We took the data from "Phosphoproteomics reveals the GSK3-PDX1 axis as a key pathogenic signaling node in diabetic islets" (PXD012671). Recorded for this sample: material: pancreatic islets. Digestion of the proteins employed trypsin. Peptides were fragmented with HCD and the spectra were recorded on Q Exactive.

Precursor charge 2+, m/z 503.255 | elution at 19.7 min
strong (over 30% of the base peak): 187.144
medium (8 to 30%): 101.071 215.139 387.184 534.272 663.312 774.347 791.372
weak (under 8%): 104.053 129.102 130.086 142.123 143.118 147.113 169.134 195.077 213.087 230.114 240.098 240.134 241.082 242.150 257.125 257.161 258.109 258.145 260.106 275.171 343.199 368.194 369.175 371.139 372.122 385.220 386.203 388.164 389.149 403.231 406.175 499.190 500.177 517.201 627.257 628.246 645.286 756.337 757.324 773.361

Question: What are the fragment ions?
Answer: 147.113 -> y_1 +K; 275.171 -> y_2 +Q; 403.231 -> y_3 +Q; 534.272 -> y_4 +M; 663.312 -> y_5 +E; 791.372 -> y_6 +Q; 215.139 -> b_2 +TI; 343.199 -> b_3 +Q; 129.102 -> y_1-18; 130.086 -> y_1-17; 257.161 -> y_2-18; 258.145 -> y_2-17; 385.220 -> y_3-18; 386.203 -> y_3-17; 773.361 -> y_6-18; 774.347 -> y_6-17; 387.184 -> y_6-18^2; 187.144 -> a_2; 230.114 -> int QE-28; 240.098 -> int QE-18; 242.150 -> int IQ; 257.125 -> int QQ; 258.109 -> int QE; 260.106 -> int MQ; 371.139 -> int QEM-18; 388.164 -> int MQQ; 389.149 -> int QEM; 101.071 -> immonium Q; 104.053 -> immonium M

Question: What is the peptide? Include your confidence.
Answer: TIQEMQQK (confidence 0.99)

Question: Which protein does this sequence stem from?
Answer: Alpha-actinin-4 (ACTN4, O43707, Homo sapiens), residues 324 to 331; it is shared, with other genes numbering 1.

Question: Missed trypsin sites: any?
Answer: The peptide contains none.

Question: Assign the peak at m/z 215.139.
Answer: m/z 215.139 is assigned as b_2, that is, the first 2 residues (TI), charge 1+.